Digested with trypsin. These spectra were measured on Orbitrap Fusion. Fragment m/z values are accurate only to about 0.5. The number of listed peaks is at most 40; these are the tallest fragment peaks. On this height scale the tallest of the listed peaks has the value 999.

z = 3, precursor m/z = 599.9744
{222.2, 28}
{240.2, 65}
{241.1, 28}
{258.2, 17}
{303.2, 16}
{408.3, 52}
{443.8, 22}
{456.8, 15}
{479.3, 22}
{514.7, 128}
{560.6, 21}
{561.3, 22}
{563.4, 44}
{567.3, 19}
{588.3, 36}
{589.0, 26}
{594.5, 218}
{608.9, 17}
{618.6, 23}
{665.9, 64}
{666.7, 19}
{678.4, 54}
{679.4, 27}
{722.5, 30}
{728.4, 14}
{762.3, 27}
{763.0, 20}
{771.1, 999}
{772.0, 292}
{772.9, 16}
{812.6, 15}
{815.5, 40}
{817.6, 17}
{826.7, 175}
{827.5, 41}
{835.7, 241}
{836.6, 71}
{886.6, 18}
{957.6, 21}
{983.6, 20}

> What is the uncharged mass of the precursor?
A neutral mass of 1796.901 Da follows from (m/z − 1.00728) × 3.

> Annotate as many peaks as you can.
  563.4 y5
  678.4 y6
  815.5 y7
  408.3 y7^2
  886.6 y8
  443.8 y8^2
  957.6 y9
  479.3 y9^2
  665.9 y12^2
  722.5 y13^2
  771.1 y14^2
  514.7 y14^3
  835.7 y15^2
  258.2 b2
  983.6 b9
  618.6 b11^2
  826.7 y15-18^2
  240.2 b2-18
  679.4 y6 M+1

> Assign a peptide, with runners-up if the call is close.
KEPLNMQAAHDFIGAR
Confidence: 0.99